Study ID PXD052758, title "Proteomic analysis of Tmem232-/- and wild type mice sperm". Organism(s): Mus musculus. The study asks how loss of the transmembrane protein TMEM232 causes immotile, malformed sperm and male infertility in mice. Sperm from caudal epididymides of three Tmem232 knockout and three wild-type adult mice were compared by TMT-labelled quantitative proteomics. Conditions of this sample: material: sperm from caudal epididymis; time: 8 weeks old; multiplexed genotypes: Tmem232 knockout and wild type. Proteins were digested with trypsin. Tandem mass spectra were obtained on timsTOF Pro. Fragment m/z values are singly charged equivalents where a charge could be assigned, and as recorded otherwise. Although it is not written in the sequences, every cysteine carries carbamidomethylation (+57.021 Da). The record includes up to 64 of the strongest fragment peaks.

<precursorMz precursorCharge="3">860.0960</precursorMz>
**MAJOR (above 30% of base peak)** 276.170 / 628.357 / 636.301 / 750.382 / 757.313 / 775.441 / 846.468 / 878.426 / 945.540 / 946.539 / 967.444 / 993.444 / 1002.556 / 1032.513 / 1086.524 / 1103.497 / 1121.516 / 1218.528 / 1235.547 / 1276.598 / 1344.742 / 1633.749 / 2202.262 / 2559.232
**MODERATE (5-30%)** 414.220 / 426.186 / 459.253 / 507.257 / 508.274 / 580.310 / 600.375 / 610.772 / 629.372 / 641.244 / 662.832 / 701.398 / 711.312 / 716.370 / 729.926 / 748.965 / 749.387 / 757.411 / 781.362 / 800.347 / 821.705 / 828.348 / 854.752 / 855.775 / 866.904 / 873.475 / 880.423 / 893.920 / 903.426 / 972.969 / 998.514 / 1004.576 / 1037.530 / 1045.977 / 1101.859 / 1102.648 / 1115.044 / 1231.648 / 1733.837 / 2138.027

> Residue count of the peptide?
Number of residues: 25.

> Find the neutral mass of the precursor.
Evaluating 3 × (m/z − 1.00728) gives 2577.266 Da.

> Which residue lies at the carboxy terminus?
The residue is lysine (K).

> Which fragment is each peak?
507.257	y(5)
628.357	b(6)
636.301	y(6)
749.387	y(7)
757.411	b(7)-H2O
775.441	b(7)
846.468	b(8)
866.904	y(17)^2
878.426	y(8)
893.920	y(18)-NH3^2
945.540	b(9)
946.539	b(9) iso1
967.444	y(19)-NH3^2
993.444	y(9)
1002.556	b(10)
1032.513	y(20)^2
1103.497	y(10)-H2O
1121.516	y(10)
1218.528	y(11)-NH3
1235.547	y(11)
1633.749	y(16)

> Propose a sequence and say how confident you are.
DKGITIFAVGVGNANQDELETMAGK (0.99)